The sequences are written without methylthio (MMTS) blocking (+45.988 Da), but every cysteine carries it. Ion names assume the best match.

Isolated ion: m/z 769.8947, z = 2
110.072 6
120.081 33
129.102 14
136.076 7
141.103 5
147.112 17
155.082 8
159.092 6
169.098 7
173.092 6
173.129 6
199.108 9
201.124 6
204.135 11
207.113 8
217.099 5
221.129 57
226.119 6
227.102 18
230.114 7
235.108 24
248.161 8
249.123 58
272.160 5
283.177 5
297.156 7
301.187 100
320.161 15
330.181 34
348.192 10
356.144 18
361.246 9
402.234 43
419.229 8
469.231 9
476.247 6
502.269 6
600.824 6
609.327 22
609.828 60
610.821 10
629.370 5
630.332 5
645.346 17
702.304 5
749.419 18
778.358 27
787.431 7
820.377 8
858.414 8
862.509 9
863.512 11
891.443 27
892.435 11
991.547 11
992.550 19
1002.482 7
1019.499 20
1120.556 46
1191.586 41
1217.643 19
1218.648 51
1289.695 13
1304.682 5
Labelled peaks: 120.081 -> imm F, 129.102 -> y1-H2O, 147.112 -> y1, 155.082 -> internal PG, 173.092 -> internal AT, 173.129 -> internal SI-CO, 199.108 -> internal TP, 201.124 -> internal SI, 204.135 -> y2, 207.113 -> a2, 217.099 -> b2-H2O, 230.114 -> internal TQ, 235.108 -> b2, 272.160 -> internal SIA, 283.177 -> y3-H2O, 301.187 -> y3, 330.181 -> b3-H2O, 348.192 -> b3, 402.234 -> y4, 419.229 -> b4, 502.269 -> b5-H2O, 778.358 -> y7, 891.443 -> y8, 1002.482 -> y9-NH3, 1019.499 -> y9, 1120.556 -> y10, 1191.586 -> y11, 1304.682 -> y12
Suggested sequence: FSIATQICNITPGK, almost certain
Mods: only the fixed ones | Elemental formula: C67H111N17O20S2 | Precursor mass error: +7.5 ppm | Bond coverage: 10 of 13 | Measured neutral mass: 1537.775 Da
Further peaks fit a co-eluting peptide: TFAPEEISAMVLTK/2 at m/z 768.91, with 248.161 -> y2, 249.123 -> b2, 320.161 -> b3, 361.246 -> y3, 749.419 -> y7, 862.509 -> y8, 991.547 -> y9, 1217.643 -> y11

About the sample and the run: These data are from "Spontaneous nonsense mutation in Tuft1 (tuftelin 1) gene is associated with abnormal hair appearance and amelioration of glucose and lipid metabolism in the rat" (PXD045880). Source organism: Rattus norvegicus. Recorded for this sample: strain: BXH6 recombinant inbred; material: liver; genotype: wild type. Digestion: trypsin. Peptides were fragmented with HCD and the spectra were recorded on Orbitrap Exploris 480.